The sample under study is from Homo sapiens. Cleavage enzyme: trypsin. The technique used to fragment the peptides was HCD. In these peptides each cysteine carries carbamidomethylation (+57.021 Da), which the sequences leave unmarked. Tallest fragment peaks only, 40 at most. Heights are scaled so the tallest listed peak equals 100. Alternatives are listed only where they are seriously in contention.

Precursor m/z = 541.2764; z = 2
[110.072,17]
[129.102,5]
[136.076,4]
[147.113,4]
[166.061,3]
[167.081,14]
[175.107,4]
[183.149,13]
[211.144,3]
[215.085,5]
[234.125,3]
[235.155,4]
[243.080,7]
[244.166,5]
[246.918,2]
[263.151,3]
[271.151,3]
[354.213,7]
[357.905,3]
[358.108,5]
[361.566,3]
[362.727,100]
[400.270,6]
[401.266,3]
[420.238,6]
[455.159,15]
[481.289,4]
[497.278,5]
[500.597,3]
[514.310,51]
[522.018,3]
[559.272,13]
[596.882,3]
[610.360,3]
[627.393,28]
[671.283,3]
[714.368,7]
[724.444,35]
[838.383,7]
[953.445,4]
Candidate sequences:
1. (pyro)-QMDPLNRPK 99%
Modifications: cyclisation to pyroglutamate on the N-terminus; Error: -0.3 ppm; Matched intensity: 76%; Backbone bonds with an ion: 7 of 8; Protein: Zinc finger FYVE domain-containing protein 9 (ZFYVE9, O95405); Location: 212-220; Species: Homo sapiens; Order not shown by the fragments: Q1-M2
Annotated peaks: 129.10: y1-H2O+, 147.11: y1+, 183.15: int PL-CO, 211.14: int PL, 215.09: a2+, 243.08: b2+, 244.17: y2+, 271.15: int NR, 354.21: y6-NH3++, 358.11: b3+, 362.73: y6++, 400.27: y3+, 420.24: y7++, 455.16: b4+, 481.29: int PLNR, 497.28: y4-NH3+, 514.31: y4+, 610.36: y5-NH3+, 627.39: y5+, 724.44: y6+, 838.38: b7+